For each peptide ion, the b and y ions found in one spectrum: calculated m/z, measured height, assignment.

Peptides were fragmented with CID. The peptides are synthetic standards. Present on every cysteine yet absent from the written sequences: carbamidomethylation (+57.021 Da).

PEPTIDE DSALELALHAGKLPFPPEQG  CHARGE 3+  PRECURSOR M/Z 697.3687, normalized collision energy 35
[203.07 1] (b2)
[204.10 1] (y2)
[274.10 1] (b3)
[333.14 1] (y3)
[387.19 2] (b4)
[430.19 2] (y4)
[475.75 2] (b9(2+))
[506.78 1] (y9(2+))
[511.27 1] (b10(2+))
[516.23 2] (b5)
[527.25 32] (y5)
[535.29 1] (y10(2+))
[539.78 1] (b11(2+))
[570.81 1] (y11(2+))
[603.83 4] (b12(2+))
[629.31 5] (b6)
[639.34 3] (y12(2+))
[660.37 8] (b13(2+))
[674.31 2] (y6)
[700.35 1] (b7)
[708.90 1] (b14(2+))
[731.40 4] (y14(2+))
[771.37 4] (y7)
[782.43 100] (b15(2+))
[787.94 7] (y15(2+))
[813.44 1] (b8)
[830.96 5] (b16(2+))
[852.46 14] (y16(2+))
[879.48 2] (b17(2+))
[884.45 3] (y8)
[909.00 11] (y17(2+))
[944.00 29] (b18(2+))
[944.52 29] (y18(2+))
[950.49 2] (b9)
[1012.55 1] (y9)
[1021.53 1] (b10)
[1069.57 1] (y10)
[1078.55 2] (b11)
[1140.60 1] (y11)
[1206.65 1] (b12)
[1277.66 1] (y12)
[1319.73 1] (b13)
[1416.78 1] (b14)
[1461.78 1] (y14)
[1563.85 1] (b15)

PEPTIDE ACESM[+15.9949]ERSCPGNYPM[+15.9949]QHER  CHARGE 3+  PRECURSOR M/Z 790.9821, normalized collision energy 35
[232.08 4] (b2)
[361.12 4] (b3)
[407.19 31] (y6(2+))
[441.22 13] (y3)
[484.18 4] (b8(2+))
[488.72 30] (y7(2+))
[564.20 9] (b9(2+))
[574.25 2] (y9(2+))
[595.19 14] (b5)
[622.78 32] (y10(2+))
[698.26 40] (b12(2+))
[702.79 18] (y11(2+))
[716.31 16] (y5)
[724.23 21] (b6)
[746.31 54] (y12(2+))
[779.79 78] (b13(2+))
[813.37 100] (y6)
[880.33 7] (b7)
[888.88 20] (y14(2+))
[901.83 4] (b15(2+))
[962.40 28] (y15(2+))
[965.86 21] (b16(2+))
[976.43 32] (y7)
[1005.91 47] (y16(2+))
[1034.39 27] (b17(2+))
[1070.44 31] (y17(2+))
[1090.47 25] (y8)
[1098.91 7] (b18(2+))
[1127.39 47] (b9)
[1147.49 5] (y9)
[1244.55 33] (y10)
[1281.47 3] (b11)
[1395.51 13] (b12)
[1558.57 12] (b13)

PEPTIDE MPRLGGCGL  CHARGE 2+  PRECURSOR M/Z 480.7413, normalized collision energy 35
[189.12 7] (y2)
[229.10 1] (b2)
[278.16 1] (b5(2+))
[306.67 1] (b6(2+))
[349.15 10] (y3)
[385.20 8] (b3)
[386.68 12] (b7(2+))
[406.18 31] (y4)
[415.19 100] (b8(2+))
[415.22 100] (y8(2+))
[463.20 19] (y5)
[498.29 9] (b4)
[555.31 8] (b5)
[576.28 9] (y6)
[612.33 8] (b6)
[732.38 10] (y7)
[772.36 14] (b7)
[829.38 55] (b8)
[829.43 55] (y8)

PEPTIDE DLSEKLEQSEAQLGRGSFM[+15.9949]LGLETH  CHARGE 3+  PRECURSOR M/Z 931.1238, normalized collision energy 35
[316.15 2] (b3)
[335.18 1] (y6(2+))
[386.17 6] (y3)
[408.21 1] (b7(2+))
[445.19 6] (b4)
[472.24 1] (b8(2+))
[482.23 2] (y8(2+))
[499.25 4] (y4)
[515.76 1] (b9(2+))
[554.26 1] (y10(2+))
[556.27 14] (y5)
[573.29 5] (b5)
[580.28 1] (b10(2+))
[615.80 1] (b11(2+))
[632.31 2] (y11(2+))
[660.82 12] (y12(2+))
[669.36 14] (y6)
[679.83 2] (b12(2+))
[686.37 25] (b6)
[717.36 7] (y13(2+))
[736.37 3] (b13(2+))
[781.39 5] (y14(2+))
[815.41 17] (b7)
[816.39 24] (y7)
[816.91 24] (y15(2+))
[842.93 14] (b15(2+))
[871.44 27] (b16(2+))
[881.43 12] (y16(2+))
[914.96 4] (b17(2+))
[924.95 1] (y17(2+))
[943.47 6] (b8)
[963.46 4] (y8)
[988.98 17] (y18(2+))
[1030.51 10] (b9)
[1050.49 3] (y9)
[1053.50 67] (y19(2+))
[1062.01 13] (b19(2+))
[1107.51 9] (y10)
[1110.04 100] (y20(2+))
[1147.06 19] (b21(2+))
[1159.55 7] (b10)
[1174.09 29] (y21(2+))
[1203.60 19] (b22(2+))
[1230.58 6] (b11)
[1238.61 10] (y22(2+))
[1263.61 3] (y11)
[1268.12 58] (b23(2+))
[1282.13 15] (y23(2+))
[1320.64 8] (y12)
[1338.67 1] (y24(2+))
[1358.64 5] (b12)
[1433.72 2] (y13)
[1471.73 3] (b13)
[1528.75 2] (b14)
[1561.78 1] (y14)
[1632.82 1] (y15)
[1684.85 1] (b15)
[1741.87 1] (b16)
[1828.90 1] (b17)
[1848.89 1] (y17)
[1975.97 1] (b18)
[1976.95 1] (y18)

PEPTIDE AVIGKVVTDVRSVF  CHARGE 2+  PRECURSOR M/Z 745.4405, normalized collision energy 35
[265.15 1] (y2)
[284.20 3] (b3)
[334.23 1] (b7(2+))
[341.22 3] (b4)
[352.19 1] (y3)
[384.75 1] (b8(2+))
[412.22 1] (y7(2+))
[442.27 3] (b9(2+))
[469.31 11] (b5)
[508.29 11] (y4)
[511.29 1] (y9(2+))
[568.38 36] (b6)
[569.85 41] (b11(2+))
[575.33 7] (y10(2+))
[603.85 56] (y11(2+))
[607.36 100] (y5)
[613.37 25] (b12(2+))
[660.39 34] (y12(2+))
[662.90 83] (b13(2+))
[667.45 24] (b7)
[709.92 4] (y13(2+))
[722.38 26] (y6)
[768.50 5] (b8)
[823.43 38] (y7)
[883.52 53] (b9)
[922.50 71] (y8)
[982.59 7] (b10)
[1021.57 66] (y9)
[1138.69 2] (b11)
[1149.66 6] (y10)
[1206.68 11] (y11)
[1225.73 1] (b12)
[1319.77 2] (y12)
[1324.79 1] (b13)
[1418.84 1] (y13)

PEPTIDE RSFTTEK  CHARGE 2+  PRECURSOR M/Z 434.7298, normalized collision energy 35
[147.11 18] (y1)
[244.14 4] (b2)
[276.16 18] (y2)
[297.16 3] (b5(2+))
[313.16 17] (y5(2+))
[356.68 72] (y6(2+))
[361.68 2] (b6(2+))
[377.20 17] (y3)
[391.21 14] (b3)
[478.25 7] (y4)
[492.26 23] (b4)
[593.30 42] (b5)
[712.35 4] (y6)
[722.35 100] (b6)

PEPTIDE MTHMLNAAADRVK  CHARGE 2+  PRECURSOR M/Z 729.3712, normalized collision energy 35
[233.10 1] (b2)
[246.18 2] (y2)
[330.20 1] (y6(2+))
[370.15 23] (b3)
[402.28 24] (y3)
[471.22 2] (b9(2+))
[501.19 22] (b4)
[517.31 8] (y4)
[528.73 2] (b10(2+))
[544.80 4] (y10(2+))
[588.35 17] (y5)
[606.78 31] (b11(2+))
[613.33 100] (y11(2+))
[614.28 28] (b5)
[656.32 40] (b12(2+))
[659.38 24] (y6)
[663.85 20] (y12(2+))
[799.36 14] (b7)
[844.46 52] (y8)
[870.40 14] (b8)
[941.43 10] (b9)
[957.55 57] (y9)
[1056.46 20] (b10)
[1088.59 36] (y10)
[1212.56 6] (b11)
[1225.65 4] (y11)
[1311.63 6] (b12)
[1326.69 1] (y12)